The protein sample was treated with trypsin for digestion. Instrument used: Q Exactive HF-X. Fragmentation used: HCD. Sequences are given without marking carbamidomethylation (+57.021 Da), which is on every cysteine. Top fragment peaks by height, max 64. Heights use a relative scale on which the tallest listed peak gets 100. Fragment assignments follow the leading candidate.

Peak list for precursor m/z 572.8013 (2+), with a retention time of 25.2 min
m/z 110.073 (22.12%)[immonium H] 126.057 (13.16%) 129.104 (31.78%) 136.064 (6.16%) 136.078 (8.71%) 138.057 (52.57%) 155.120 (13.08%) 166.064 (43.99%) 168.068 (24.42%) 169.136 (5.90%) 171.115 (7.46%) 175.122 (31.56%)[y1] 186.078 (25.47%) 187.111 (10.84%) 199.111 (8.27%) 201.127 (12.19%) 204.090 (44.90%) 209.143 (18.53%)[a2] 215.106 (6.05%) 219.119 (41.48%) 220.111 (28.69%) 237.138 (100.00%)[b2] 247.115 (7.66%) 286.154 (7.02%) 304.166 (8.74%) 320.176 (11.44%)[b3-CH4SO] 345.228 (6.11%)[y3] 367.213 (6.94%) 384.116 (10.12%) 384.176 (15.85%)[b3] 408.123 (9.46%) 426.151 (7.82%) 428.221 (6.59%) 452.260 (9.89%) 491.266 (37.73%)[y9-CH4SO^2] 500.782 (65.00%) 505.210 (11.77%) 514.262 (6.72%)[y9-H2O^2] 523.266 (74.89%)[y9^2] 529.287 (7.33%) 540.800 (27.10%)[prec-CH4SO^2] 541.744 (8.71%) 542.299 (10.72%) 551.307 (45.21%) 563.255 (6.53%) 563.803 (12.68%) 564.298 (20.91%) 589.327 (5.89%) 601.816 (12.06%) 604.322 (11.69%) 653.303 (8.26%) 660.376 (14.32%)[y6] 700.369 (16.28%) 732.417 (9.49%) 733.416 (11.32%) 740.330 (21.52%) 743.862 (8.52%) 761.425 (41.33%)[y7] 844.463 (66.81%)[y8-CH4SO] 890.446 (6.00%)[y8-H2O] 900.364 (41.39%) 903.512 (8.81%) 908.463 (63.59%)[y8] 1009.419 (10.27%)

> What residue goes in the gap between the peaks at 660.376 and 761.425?
Gap 101.049: threonine (T), residue mass 101.048.

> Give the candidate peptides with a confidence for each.
VHM[Oxidation]TSVEVAR (0.99)